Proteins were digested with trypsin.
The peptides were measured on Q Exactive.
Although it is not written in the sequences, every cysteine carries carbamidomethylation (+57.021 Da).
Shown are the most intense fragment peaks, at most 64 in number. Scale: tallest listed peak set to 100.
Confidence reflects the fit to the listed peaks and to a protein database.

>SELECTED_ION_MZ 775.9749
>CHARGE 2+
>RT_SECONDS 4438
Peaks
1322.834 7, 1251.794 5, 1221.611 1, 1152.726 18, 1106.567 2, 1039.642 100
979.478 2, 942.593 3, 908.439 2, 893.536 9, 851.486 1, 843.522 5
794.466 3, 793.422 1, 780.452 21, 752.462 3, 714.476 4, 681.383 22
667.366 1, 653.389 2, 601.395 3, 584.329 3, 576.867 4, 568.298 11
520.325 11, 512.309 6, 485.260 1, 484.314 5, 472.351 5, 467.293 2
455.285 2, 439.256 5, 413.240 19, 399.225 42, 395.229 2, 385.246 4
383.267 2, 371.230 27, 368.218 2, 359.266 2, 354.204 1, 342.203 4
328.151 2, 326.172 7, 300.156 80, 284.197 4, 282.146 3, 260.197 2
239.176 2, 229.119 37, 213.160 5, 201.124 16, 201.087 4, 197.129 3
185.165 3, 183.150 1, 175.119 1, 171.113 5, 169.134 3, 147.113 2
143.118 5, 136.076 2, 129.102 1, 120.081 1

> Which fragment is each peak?
- y1, 147.113
- y2, 260.197
- y3, 359.266
- y4, 472.351
- y5, 601.395
- y6, 714.476
- y7, 843.522
- y8, 942.593
- y9, 1039.642
- y9^2+, 520.325
- y10, 1152.726
- y10^2+, 576.867
- y11, 1251.794
- y12, 1322.834
- b2, 229.119
- b3, 300.156
- b4, 399.225
- b5, 512.309
- y1-H2O, 129.102
- b3-H2O, 282.146
- a2, 201.124
- a4, 371.230
- a5, 484.314
- int(AV-CO), 143.118
- int(PV-CO), 169.134
- int(AV), 171.113
- int(VI-CO), 185.165
- int(PV), 197.129
- int(EA), 201.087
- int(VI), 213.160
- int(AVI), 284.197
- int(PVE), 326.172
- int(VEL), 342.203
- int(EAVI), 413.240
- int(IPVE), 439.256
- int(LELV), 455.285
- int(ELEL), 485.260
- int(PVELE), 568.298
- int(PVELEL), 681.383

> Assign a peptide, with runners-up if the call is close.
VEAVIPVELELVIK
How sure: near certain, 99%